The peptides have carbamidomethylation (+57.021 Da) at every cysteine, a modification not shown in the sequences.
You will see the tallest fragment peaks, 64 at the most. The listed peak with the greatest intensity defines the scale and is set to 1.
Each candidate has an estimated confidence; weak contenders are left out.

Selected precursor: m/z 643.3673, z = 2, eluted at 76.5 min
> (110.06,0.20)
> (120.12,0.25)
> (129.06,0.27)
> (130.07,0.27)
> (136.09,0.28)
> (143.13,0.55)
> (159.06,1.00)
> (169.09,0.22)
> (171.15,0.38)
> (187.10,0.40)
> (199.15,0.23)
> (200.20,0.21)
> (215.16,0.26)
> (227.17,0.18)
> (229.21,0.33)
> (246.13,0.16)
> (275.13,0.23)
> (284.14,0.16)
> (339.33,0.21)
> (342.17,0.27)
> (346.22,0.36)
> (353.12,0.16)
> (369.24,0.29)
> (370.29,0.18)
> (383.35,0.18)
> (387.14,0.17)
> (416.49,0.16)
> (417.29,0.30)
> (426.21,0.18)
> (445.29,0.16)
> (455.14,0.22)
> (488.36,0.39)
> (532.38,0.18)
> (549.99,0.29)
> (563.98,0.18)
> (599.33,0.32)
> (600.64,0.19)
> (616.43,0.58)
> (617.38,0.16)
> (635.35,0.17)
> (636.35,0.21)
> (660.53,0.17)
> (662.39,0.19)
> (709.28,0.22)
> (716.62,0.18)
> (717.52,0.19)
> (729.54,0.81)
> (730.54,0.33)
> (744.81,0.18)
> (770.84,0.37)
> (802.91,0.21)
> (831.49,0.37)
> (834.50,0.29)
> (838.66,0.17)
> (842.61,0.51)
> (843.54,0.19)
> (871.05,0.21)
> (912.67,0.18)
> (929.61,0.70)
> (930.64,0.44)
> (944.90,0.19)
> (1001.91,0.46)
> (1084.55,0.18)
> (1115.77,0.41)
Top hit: AVWSLLQAAAQK (confidence 99%)
Modifications: none; Monoisotopic mass: 1284.7190 Da; Backbone bonds with an ion: 9 of 11; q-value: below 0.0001; Protein: Eukaryotic translation initiation factor 2A (TGME49_204160, S8GDZ2); Protein positions: 1316-1327
Marked peaks:
  275.13 y2
  346.22 y3
  417.29 y4
  488.36 y5
  616.43 y6
  729.54 y7
  842.61 y8
  929.61 y9
  1115.77 y10
  171.15 b2
  339.33 b3-H2O
  426.21 b4-H2O
  143.13 a2
  159.06 immonium W
  617.38 y6 M+1
  730.54 y7 M+1
  843.54 y8 M+1
  930.64 y9 M+1

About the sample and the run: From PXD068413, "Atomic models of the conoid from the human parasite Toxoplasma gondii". Taxon: Toxoplasma gondii. The proteins had been digested by trypsin. Acquired on Orbitrap Eclipse. MS2 resolution: low (0.5 m/z tolerance).